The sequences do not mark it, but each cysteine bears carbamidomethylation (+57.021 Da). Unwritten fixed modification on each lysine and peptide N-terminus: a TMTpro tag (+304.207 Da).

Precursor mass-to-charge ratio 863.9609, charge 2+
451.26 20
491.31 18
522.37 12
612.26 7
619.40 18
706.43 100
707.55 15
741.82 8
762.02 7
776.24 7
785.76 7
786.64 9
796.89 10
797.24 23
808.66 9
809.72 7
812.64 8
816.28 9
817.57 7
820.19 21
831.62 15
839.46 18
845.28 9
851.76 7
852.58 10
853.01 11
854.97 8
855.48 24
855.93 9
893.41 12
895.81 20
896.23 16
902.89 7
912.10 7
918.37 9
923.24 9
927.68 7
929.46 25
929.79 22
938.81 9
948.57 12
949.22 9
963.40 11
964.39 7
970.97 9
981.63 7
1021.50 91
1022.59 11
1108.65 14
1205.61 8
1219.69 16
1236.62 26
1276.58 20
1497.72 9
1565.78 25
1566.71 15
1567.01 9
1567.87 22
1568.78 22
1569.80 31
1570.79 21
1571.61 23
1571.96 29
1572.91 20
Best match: WQCNQPSAK
Chance of being right: 99%
Could also be: none close
Formula: C63[13C]14H121N17[15N]4O21S
Calculated mass: 1725.9118 Da
Bond coverage: 7 of 8
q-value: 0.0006
Source protein: Ephrin-A1 (EFNA1, A0A5F8AJF3)
Taxon: Macaca mulatta
Neutral mass: 1725.907 Da
Residues the ladder does not order: P6-S7
Fragment ions:
451.26  y(1)
491.31  b(1)
522.37  y(2)
619.40  b(2)
706.43  y(4)
707.55  y(4) M+1
817.57  y(5)-NH3
854.97  parent-H2O^2
893.41  b(4)
948.57  y(6)
1021.50  b(5)
1022.59  b(5) M+1
1108.65  y(7)
1205.61  b(7)
1236.62  y(8)
1276.58  b(8)

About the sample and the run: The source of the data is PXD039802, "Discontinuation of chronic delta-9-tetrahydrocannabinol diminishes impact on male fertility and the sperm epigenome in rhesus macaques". The sample derives from Macaca mulatta. Sample details: run type: fraction series; material: seminal fluid; mixed conditions: pre-THC, moderate THC, heavy THC and post-discontinuation samples plus pooled reference. Protein digestion was performed with trypsin. The instrument was Orbitrap Fusion. The fragment scans are low resolution (about ±0.5 m/z).